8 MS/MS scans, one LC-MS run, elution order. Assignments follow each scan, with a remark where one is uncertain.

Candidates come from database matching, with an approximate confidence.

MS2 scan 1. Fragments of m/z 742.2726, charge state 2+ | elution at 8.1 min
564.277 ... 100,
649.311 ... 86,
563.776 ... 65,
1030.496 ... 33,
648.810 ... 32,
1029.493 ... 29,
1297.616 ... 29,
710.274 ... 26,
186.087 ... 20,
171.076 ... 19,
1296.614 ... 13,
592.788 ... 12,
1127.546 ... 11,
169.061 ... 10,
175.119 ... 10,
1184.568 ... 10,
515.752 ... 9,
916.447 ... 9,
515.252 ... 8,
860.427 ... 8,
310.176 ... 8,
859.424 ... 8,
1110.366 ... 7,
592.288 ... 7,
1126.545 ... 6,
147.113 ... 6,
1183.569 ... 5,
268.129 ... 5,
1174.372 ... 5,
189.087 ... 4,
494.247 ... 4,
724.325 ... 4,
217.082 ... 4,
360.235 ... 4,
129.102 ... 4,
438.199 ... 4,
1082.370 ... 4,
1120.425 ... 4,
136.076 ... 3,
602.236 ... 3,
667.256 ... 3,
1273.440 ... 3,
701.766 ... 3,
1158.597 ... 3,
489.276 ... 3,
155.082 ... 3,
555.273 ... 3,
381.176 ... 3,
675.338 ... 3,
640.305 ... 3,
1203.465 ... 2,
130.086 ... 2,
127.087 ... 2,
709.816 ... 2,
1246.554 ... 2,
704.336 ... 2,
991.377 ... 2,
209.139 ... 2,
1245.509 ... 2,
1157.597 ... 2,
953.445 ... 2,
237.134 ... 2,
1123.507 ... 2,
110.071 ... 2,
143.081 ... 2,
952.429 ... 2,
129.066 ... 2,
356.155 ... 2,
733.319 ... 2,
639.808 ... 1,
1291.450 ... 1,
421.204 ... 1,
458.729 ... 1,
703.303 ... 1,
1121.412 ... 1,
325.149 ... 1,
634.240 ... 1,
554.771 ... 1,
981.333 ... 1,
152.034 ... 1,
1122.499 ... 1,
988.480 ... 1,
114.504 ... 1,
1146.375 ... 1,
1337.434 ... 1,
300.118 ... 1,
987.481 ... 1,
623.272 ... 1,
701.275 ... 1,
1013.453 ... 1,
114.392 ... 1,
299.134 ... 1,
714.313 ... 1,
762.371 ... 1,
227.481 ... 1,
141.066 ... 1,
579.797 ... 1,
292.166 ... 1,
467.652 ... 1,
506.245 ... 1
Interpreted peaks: 129.102 = y1-H2O, 130.086 = y1-NH3, 136.076 = imm Y, 147.113 = y1, 189.087 = a2, 217.082 = b2, 292.166 = y2-H2O, 300.118 = b3-CH4SO, 310.176 = y2, 602.236 = y9-CH4SO++, 634.240 = y9++, 703.303 = y5, 710.274 = p-CH4SO++, 991.377 = y7, 1120.425 = y8, 1146.375 = a9, 1174.372 = b9, 1203.465 = y9-CH4SO, 1273.440 = b10-CH4SO, 1337.434 = b10
Best candidate: SEM[Oxidation]EC[Carbamidomethyl]QNQEYK plus a sodium ion in place of a proton (+21.982 Da), site not determined
How sure: low

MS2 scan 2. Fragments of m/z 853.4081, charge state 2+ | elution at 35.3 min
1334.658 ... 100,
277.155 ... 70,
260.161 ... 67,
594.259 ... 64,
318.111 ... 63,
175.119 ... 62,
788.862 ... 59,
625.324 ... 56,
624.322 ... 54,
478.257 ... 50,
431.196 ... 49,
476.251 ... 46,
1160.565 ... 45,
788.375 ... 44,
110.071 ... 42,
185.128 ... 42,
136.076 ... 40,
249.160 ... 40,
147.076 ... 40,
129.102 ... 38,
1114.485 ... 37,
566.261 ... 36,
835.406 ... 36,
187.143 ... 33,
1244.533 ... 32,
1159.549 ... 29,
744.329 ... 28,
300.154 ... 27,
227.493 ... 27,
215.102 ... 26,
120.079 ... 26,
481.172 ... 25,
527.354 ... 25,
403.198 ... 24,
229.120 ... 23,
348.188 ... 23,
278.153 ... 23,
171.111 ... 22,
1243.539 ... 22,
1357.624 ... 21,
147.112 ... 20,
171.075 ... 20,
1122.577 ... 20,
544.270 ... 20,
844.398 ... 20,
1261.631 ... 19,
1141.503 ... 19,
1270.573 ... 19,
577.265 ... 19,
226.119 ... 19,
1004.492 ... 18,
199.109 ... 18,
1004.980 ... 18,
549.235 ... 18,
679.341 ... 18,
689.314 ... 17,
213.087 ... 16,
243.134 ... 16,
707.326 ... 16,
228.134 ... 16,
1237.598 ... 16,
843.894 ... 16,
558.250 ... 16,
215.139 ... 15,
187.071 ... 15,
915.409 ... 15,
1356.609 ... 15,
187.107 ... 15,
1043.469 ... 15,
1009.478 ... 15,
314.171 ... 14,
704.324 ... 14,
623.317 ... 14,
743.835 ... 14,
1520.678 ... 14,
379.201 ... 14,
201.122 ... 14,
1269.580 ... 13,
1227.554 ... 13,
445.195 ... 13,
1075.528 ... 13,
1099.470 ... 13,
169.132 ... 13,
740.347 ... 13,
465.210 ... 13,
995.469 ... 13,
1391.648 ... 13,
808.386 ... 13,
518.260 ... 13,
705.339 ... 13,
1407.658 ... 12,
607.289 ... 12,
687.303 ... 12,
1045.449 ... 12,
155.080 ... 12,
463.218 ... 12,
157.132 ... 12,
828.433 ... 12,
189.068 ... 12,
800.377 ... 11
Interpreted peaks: 110.071 = imm H, 136.076 = imm Y, 157.132 = a2, 175.119 = y1, 185.128 = b2, 348.188 = b3, 549.235 = y9-NH3++, 558.250 = y4, 800.377 = y6, 843.894 = p-NH3++, 844.398 = p-NH3++ 13C, 1043.469 = y8, 1114.485 = y9, 1243.539 = y10, 1244.533 = y10 13C, 1356.609 = y11, 1357.624 = y11 13C
Best candidate: IAYLEAENLEMHDR at M+2
How sure: high

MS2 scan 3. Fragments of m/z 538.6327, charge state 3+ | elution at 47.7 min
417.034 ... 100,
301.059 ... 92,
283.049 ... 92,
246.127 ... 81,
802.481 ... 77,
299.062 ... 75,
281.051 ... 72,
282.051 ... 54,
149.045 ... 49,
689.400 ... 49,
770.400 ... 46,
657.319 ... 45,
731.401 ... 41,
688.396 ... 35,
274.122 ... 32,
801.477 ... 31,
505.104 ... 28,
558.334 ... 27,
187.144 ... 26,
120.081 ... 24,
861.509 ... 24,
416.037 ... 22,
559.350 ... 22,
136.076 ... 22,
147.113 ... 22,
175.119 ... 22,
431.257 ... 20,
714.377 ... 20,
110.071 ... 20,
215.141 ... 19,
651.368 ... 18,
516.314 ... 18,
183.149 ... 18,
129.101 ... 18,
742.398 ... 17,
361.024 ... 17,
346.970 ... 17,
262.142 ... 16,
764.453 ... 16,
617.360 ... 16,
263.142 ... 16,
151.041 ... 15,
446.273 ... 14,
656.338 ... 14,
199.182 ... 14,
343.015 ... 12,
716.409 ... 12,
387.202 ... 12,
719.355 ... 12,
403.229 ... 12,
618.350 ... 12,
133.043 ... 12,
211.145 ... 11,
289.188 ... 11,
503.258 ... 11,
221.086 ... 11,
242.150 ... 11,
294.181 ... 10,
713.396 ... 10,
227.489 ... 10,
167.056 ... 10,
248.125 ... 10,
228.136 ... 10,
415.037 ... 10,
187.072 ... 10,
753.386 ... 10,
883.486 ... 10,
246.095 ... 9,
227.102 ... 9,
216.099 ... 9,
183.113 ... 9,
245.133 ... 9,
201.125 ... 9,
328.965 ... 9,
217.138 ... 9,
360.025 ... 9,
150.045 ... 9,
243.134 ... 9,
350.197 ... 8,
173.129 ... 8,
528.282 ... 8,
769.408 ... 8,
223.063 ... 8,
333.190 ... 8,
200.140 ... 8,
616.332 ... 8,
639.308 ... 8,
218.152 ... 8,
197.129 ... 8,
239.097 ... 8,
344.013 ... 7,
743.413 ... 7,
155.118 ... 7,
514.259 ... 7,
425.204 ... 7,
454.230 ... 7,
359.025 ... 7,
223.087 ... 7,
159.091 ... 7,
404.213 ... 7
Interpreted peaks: 129.101 = y1-H2O, 147.113 = y1, 200.140 = y2-H2O, 201.125 = y2-NH3, 218.152 = y2, 227.102 = b2-NH3, 289.188 = y3, 403.229 = y4, 454.230 = b4-NH3, 516.314 = y5, 528.282 = b5, 617.360 = y6, 639.308 = b6-H2O, 657.319 = b6, 713.396 = y7-H2O, 714.377 = y7-NH3, 731.401 = y7, 743.413 = y14++, 753.386 = b7-NH3, 770.400 = b7, 883.486 = b8
Best candidate: KN[Deamidated]NLGELINTLNAAK
How sure: high
Alternatives: KNN[Deamidated]LGELINTLNAAK, very low
Too few site-determining ions to place the modification firmly.

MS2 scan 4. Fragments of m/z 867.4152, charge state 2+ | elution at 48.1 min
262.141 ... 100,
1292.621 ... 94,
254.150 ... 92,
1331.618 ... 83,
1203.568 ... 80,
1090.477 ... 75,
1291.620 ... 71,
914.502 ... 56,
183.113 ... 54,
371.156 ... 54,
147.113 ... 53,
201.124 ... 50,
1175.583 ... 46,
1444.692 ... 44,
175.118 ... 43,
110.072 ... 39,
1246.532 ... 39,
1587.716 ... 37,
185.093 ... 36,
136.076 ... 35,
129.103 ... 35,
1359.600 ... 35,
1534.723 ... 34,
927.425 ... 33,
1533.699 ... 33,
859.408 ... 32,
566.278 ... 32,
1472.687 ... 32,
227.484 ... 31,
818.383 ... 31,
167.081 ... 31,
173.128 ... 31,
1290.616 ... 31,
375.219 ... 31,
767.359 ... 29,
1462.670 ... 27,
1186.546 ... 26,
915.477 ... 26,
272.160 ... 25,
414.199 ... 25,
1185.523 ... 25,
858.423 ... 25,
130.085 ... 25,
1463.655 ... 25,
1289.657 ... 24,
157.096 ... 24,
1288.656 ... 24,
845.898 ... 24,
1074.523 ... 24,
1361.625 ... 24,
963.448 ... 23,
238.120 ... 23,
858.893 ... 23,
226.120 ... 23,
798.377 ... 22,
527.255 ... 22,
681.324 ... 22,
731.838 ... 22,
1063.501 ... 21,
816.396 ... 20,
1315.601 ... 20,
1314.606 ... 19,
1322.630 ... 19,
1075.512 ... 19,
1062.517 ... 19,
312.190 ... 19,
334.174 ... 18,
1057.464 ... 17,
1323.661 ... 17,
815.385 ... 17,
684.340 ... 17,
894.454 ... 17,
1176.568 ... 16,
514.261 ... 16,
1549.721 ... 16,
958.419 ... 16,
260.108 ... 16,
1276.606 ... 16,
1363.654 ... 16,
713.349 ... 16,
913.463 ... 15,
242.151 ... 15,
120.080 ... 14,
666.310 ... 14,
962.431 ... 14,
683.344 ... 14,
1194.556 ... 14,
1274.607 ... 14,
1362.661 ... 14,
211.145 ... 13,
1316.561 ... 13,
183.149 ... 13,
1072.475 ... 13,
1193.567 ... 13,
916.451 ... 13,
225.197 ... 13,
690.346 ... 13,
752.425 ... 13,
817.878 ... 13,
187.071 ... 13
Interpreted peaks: 129.103 = y1-H2O, 130.085 = y1-NH3, 136.076 = imm Y, 147.113 = y1, 173.128 = a2, 183.113 = b2-H2O, 201.124 = b2, 242.151 = int(QL), 254.150 = b3-H2O, 260.108 = int(MQ), 262.141 = y2, 272.160 = b3, 375.219 = y3, 666.310 = y10++, 731.838 = y11++, 767.359 = y12++, 817.878 = y13++, 858.423 = p-H2O++, 858.893 = p-NH3++, 927.425 = y7, 958.419 = b8, 1072.475 = y8-H2O, 1090.477 = y8, 1186.546 = y9-NH3, 1203.568 = y9, 1246.532 = b10, 1314.606 = y10-NH3, 1315.601 = y10-NH3 13C, 1331.618 = y10, 1359.600 = b11, 1444.692 = a12, 1462.670 = y11, 1472.687 = b12, 1533.699 = y12, 1587.716 = b13
Best candidate: VTAMQLYEC[Carbamidomethyl]QLIDK with a sodium ion in place of a proton (+21.982 Da); the site is not settled
How sure: high

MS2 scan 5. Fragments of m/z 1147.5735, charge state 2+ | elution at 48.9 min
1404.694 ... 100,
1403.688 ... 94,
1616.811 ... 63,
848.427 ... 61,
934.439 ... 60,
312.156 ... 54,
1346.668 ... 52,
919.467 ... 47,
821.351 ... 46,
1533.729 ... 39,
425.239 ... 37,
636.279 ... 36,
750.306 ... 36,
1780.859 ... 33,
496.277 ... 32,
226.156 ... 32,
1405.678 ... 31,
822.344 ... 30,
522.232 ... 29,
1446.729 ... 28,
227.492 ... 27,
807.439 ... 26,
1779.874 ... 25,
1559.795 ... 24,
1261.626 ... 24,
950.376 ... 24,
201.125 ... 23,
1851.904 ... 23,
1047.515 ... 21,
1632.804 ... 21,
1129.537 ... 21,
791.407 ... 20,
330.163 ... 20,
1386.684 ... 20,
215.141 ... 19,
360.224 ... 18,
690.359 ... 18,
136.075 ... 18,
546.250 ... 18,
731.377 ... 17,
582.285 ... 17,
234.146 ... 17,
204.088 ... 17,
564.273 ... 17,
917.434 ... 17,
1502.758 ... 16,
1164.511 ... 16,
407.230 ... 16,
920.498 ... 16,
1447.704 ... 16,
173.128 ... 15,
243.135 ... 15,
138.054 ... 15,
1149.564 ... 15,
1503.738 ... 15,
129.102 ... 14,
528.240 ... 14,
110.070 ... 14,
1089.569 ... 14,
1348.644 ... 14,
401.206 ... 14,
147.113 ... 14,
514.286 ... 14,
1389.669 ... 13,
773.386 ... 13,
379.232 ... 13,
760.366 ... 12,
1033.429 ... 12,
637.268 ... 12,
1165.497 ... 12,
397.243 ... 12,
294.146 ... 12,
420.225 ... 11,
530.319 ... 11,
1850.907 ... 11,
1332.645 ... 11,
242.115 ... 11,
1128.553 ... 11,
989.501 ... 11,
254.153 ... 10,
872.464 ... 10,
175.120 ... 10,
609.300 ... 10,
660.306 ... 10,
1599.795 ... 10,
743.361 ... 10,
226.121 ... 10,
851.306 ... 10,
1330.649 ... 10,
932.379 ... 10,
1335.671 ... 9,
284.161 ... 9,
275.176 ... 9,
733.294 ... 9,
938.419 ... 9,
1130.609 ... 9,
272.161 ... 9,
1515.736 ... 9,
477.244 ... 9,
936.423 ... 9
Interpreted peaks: 129.102 = y1-H2O, 136.075 = imm Y, 147.113 = y1, 173.128 = int(LS-CO), 201.125 = int(LS), 215.141 = a2, 243.135 = b2, 272.161 = int(SIA), 275.176 = y2, 312.156 = b3-H2O, 330.163 = b3, 425.239 = b4-H2O, 496.277 = b5-H2O, 514.286 = b5, 522.232 = y4, 636.279 = y5, 733.294 = y6-NH3, 743.361 = y14-NH3++, 750.306 = y6, 773.386 = b8-H2O, 791.407 = b8, 821.351 = y7, 872.464 = b9-H2O, 917.434 = y18-NH3++, 934.439 = y8, 1047.515 = y9, 1346.668 = y12, 1386.684 = y13-NH3, 1403.688 = y13, 1404.694 = y13 13C, 1502.758 = y14, 1559.795 = y15, 1599.795 = y16-NH3, 1616.811 = y16, 1779.874 = y17, 1850.907 = y18, 1851.904 = y18 13C
Best candidate: ELSIAYGGVGPTTILANNSC[Carbamidomethyl]QK at M+1
How sure: very high

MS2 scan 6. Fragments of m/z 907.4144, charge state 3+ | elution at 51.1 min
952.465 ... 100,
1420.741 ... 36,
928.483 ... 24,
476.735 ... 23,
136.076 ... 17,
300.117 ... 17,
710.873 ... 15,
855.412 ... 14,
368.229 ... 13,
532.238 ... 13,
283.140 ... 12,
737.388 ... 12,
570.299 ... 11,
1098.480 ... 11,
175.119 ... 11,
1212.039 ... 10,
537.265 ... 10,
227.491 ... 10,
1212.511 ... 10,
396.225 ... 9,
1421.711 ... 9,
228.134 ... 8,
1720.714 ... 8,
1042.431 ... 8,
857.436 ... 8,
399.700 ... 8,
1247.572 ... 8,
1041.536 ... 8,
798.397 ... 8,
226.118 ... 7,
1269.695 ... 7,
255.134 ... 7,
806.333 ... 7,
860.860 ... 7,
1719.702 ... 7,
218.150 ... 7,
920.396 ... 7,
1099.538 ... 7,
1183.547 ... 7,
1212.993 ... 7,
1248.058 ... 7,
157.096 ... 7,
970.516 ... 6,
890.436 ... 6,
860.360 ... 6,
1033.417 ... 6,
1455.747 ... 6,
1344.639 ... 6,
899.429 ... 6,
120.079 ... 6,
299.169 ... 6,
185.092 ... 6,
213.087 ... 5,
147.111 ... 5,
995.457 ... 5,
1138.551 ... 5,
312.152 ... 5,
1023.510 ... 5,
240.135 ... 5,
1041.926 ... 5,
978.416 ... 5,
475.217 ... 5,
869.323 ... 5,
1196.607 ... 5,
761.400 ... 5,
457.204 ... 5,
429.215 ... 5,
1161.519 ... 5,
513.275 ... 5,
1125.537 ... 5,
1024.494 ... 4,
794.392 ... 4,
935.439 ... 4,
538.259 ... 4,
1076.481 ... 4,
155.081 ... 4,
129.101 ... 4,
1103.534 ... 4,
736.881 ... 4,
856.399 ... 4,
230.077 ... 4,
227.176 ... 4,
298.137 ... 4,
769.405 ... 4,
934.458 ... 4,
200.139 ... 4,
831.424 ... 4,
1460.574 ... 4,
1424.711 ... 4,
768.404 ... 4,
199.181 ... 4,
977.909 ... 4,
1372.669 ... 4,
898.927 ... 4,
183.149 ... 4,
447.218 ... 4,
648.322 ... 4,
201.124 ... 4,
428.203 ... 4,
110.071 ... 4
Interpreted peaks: 129.101 = y1-H2O, 136.076 = imm Y, 147.111 = y1, 157.096 = a2, 185.092 = b2, 200.139 = y2-H2O, 201.124 = y2-NH3, 218.150 = y2, 300.117 = b3, 860.360 = y15++, 860.860 = y15++ 13C, 1024.494 = y9, 1076.481 = y19++, 1125.537 = y10, 1161.519 = y21++, 1719.702 = y15, 1720.714 = y15 13C
Best candidate: SPDVGLYGVIPEC[Carbamidomethyl]GETYQSDLAEAK plus a sodium ion in place of a proton (+21.982 Da), site not determined
How sure: low

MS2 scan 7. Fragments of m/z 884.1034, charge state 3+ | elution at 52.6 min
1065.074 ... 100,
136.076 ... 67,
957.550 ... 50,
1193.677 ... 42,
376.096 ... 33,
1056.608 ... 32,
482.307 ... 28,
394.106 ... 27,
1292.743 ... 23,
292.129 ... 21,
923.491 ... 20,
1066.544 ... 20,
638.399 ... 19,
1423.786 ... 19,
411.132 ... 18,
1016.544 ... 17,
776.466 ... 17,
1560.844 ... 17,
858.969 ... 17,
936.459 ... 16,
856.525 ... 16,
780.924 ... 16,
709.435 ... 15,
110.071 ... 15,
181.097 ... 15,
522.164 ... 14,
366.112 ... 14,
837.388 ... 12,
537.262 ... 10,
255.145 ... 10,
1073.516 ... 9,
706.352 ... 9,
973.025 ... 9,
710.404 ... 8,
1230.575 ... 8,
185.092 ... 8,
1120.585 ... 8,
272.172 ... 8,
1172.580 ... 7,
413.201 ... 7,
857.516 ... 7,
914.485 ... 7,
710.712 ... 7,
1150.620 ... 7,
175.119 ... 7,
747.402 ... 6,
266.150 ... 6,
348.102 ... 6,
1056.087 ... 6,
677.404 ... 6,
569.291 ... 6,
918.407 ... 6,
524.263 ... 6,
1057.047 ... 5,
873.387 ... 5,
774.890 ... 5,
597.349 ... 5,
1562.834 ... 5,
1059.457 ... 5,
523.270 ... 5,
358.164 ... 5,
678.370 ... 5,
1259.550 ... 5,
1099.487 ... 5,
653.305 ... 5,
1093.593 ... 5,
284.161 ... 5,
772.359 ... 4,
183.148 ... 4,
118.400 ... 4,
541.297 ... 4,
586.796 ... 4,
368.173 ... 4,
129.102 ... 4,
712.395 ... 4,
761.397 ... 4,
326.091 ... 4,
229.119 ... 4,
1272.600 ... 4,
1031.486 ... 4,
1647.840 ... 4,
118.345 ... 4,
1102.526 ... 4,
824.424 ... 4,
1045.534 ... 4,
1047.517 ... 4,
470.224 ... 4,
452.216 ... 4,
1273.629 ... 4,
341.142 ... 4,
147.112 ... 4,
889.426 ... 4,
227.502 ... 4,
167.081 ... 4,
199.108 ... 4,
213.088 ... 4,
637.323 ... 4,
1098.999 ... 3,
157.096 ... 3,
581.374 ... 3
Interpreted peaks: 110.071 = imm H, 129.102 = int(GV-CO), 136.076 = imm Y, 157.096 = int(GV), 167.081 = int(PS-H2O), 175.119 = y1, 185.092 = int(PS), 229.119 = int(VE), 255.145 = y2-NH3, 266.150 = int(PSV-H2O), 272.172 = y2, 284.161 = int(PSV), 292.129 = int(YQ), 366.112 = a3, 368.173 = int(VHM), 376.096 = b3-H2O, 394.106 = b3, 413.201 = int(PSVE), 470.224 = int(PSVEG), 482.307 = y4, 522.164 = b4, 569.291 = int(PSVEGV), 581.374 = y5, 638.399 = y6, 709.435 = y7, 712.395 = y13++, 780.924 = y14++, 858.969 = y16++, 914.485 = y17-H2O++, 923.491 = y17++, 957.550 = y9, 973.025 = y18++, 1016.544 = y19++, 1065.074 = y20++, 1120.585 = y21-NH3++, 1193.677 = y11, 1292.743 = y12, 1423.786 = y13, 1560.844 = y14
Best candidate: C[Pyro-carbamidomethyl]SYQPSVEGVHMVHVTFAGVPIPR
How sure: moderate

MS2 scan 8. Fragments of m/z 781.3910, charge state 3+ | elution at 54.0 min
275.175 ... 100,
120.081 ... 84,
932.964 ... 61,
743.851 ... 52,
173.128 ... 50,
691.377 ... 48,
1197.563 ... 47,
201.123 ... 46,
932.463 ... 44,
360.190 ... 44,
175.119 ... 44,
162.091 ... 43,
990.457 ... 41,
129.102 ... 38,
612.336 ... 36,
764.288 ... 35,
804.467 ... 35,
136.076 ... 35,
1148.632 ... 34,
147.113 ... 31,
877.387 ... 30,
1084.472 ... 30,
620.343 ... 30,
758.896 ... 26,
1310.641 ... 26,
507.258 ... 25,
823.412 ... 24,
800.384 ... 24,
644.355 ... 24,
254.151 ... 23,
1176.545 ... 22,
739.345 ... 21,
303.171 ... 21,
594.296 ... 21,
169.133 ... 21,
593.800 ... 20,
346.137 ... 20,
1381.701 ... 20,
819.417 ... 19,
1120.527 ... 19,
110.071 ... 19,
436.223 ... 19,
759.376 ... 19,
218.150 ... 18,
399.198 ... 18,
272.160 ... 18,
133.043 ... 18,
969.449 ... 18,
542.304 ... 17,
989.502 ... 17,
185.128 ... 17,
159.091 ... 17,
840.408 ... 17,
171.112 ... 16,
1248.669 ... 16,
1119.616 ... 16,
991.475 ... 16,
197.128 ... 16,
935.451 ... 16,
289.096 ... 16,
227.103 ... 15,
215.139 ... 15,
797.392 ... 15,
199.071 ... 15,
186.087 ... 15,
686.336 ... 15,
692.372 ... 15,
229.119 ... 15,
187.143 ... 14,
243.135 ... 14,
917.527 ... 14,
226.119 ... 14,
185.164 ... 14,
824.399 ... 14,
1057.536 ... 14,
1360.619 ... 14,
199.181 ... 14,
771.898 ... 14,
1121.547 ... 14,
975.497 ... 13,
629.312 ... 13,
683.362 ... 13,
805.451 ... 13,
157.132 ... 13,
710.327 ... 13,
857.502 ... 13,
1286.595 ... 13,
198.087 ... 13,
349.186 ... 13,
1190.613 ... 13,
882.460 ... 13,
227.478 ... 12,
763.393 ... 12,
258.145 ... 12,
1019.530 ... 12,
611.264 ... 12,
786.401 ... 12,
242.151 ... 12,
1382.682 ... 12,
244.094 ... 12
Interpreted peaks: 129.102 = y1-H2O, 133.043 = imm C(cam), 136.076 = imm Y, 147.113 = y1, 258.145 = y2-H2O, 275.175 = a2, 303.171 = b2, 360.190 = b3, 542.304 = b5-H2O, 611.264 = y5, 840.408 = y7, 935.451 = y16++, 969.449 = y8, 1084.472 = y9, 1197.563 = y10, 1310.641 = y11, 1381.701 = y12
Best candidate: [Delta:H(2)C(2)]-LYGISLC[Carbamidomethyl]QAILDETKGDYEK
How sure: high

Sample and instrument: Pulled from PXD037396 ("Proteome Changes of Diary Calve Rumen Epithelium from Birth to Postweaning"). Sample species: Bos taurus. The study follows how the rumen epithelium of dairy calves changes in protein make-up from birth to after weaning. Male Holstein calves were sampled at day 0, 30, 60 and 90 of age, five per age. Their rumen epithelium was profiled by label-free shotgun proteomics. Conditions of this sample: strain: Holstein; material: rumen epithelium. Digested with trypsin. Mass spectrometer Q Exactive HF, fragmentation HCD.